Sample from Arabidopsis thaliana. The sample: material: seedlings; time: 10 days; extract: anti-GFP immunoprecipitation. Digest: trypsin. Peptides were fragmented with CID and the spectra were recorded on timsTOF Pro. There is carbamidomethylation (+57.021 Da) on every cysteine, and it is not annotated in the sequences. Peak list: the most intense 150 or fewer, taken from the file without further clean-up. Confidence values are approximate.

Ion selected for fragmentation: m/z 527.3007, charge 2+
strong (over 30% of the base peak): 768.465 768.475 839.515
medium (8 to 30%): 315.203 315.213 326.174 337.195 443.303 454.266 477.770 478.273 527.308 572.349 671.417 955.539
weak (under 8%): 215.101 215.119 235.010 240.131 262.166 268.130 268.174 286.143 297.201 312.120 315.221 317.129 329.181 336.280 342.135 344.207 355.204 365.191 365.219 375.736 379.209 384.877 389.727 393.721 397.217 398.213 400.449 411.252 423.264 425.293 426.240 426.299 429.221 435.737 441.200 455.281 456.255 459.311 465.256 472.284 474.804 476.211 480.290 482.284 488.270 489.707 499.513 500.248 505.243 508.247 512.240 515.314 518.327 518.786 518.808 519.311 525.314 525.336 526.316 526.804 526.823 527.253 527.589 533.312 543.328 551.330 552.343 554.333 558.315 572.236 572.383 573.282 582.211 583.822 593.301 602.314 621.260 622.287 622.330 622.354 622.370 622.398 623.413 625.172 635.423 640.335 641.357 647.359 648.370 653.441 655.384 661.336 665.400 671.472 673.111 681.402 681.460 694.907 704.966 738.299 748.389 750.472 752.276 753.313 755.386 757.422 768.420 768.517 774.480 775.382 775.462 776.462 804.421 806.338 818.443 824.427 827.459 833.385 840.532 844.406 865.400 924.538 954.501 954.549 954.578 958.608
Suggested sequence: VDAPVEKAPK - 0.60 / VDAPVEKPAK - 0.30
Measured neutral mass: 1052.587 Da
Explained peaks (top candidate):
- 215.10: b2
- 268.13: b3-H2O
- 286.14: b3
- 315.20: y3
- 326.17: int. PVE
- 365.19: b4-H2O
- 375.74: y7-H2O 2+
- 397.22: b8-NH3 2+
- 411.25: y8-H2O 2+
- 425.29: y4-H2O
- 426.24: int. EKAP
- 443.30: y4
- 477.77: y9 2+
- 478.27: y9 2+ 13C
- 518.79: precursor-NH3 2+
- 527.31: precursor 2+
- 554.33: y5-H2O
- 572.35: y5
- 593.30: b6-H2O
- 671.42: y6
- 750.47: y7-H2O
- 768.47: y7
- 839.52: y8
- 954.55: y9